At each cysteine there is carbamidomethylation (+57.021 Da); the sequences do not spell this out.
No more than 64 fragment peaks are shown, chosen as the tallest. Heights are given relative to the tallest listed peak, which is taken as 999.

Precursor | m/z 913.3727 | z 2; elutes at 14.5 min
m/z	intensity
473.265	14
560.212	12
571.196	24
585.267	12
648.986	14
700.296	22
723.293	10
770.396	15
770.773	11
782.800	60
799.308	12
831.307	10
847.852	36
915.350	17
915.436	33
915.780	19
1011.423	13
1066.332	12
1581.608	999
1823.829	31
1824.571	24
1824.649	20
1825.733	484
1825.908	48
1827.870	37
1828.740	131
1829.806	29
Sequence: MLPNEDDDSCMTLER 0.90
Elemental formula: C71H116N20O30S3 | Calculated monoisotopic mass: 1824.7328 Da | Precursor error: -1.1 ppm | Matched intensity: 77% | Species: Akkermansia muciniphila
Peak annotations: 571.196 = internal PNEDD, 585.267 = b5, 700.296 = b6, 782.800 = y13-NH3++, 847.852 = y14++, 1011.423 = y8, 1581.608 = y13, 1825.733 = p

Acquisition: Sampled organism(s): Akkermansia muciniphila ATCC BAA-835. Sample details: strain: ATCC BAA-835; treatment: monoculture; medium: BHI base medium; material: cell pellet; time: 24 h. Protease for the digest: trypsin. The data come from timsTOF Pro.